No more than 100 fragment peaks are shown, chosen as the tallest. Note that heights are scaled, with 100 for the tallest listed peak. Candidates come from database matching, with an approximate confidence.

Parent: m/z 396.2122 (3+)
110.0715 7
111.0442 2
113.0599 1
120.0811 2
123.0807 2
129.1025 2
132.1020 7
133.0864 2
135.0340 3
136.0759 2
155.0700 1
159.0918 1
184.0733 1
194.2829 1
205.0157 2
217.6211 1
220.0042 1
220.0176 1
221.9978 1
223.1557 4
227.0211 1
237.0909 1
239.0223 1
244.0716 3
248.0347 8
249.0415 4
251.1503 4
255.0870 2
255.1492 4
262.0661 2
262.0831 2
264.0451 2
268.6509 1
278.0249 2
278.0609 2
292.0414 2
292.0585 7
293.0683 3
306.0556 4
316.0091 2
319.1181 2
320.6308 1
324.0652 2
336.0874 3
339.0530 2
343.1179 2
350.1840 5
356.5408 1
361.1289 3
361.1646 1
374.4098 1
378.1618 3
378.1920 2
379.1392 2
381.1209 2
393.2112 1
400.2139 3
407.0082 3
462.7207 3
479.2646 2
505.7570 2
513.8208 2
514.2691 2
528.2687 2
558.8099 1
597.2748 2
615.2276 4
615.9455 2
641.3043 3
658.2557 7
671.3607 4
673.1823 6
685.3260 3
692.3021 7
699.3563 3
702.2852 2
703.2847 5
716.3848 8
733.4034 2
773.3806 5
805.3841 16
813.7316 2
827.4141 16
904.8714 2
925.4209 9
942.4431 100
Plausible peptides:
1. HLREYQDLL, confident
Elemental formula: C53H83N15O16; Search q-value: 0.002; Residues whose order the peaks leave open: H1-L2, R3-E4
Peak annotations: 110.0715 [imm. H]; 132.1020 [y1]; 136.0759 [imm. Y]; 223.1557 [a2]; 251.1503 [b2]; 268.6509 [b4²⁺]; 350.1840 [b5²⁺]; 462.7207 [b7-H2O²⁺]; 528.2687 [b8²⁺]; 671.3607 [a5]; 699.3563 [b5]; 827.4141 [b6]; 925.4209 [b7-NH3]; 942.4431 [b7]

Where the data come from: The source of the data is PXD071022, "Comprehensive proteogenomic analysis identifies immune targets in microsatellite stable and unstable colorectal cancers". The sample was prepared from Homo sapiens. The sample: material: primary tumor tissue (colon); clinical group: colorectal adenocarcinoma; extract: HLA class I peptides (W6/32 immunoprecipitation). Take into account that no protease digestion was applied to these peptides. The data come from Orbitrap Ascend.